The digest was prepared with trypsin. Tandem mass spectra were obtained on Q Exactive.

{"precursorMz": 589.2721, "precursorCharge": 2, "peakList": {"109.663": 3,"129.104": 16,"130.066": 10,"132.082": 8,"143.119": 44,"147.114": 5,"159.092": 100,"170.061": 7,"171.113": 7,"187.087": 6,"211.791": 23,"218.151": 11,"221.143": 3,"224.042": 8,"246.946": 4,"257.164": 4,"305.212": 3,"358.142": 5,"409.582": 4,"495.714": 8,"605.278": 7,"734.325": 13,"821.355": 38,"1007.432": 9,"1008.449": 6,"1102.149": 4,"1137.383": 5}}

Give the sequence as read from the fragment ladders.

The neutral mass of the precursor (m/z 589.2721, 2+) is 1176.530 Da.

The y-ion series, read from the C-terminus, with a start of 19.018 (water plus a proton):
y1 147.114: +128.096 = K
y2 218.151: +71.037 = A
y 605.278: +387.127 = an unresolved gap
y 734.325: +129.047 = E
y 821.355: +87.030 = S
y 1007.432: +186.077 = W
From the last y ion to the intact peptide (MH+): 170.10 = a gap that may be A + V, or G + L/I (this step gives no order)

From these steps alone: [170.10 Da]WSE[387.127 Da]AK.

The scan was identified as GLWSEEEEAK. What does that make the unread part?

Gap 170.10 -> GL (170.106)
Gap 387.127 -> EEE (387.128)
Peptide mass: 1176.530 Da (calculated).

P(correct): 99%
Fragment matches: y1 = 147.114; y2 = 218.151; y5 = 605.278; y6 = 734.325; y7 = 821.355; y8 = 1007.432; b2 = 171.113; y1-H2O = 129.104; y8-NH3++ = 495.714; a2 = 143.119; imm. W = 159.092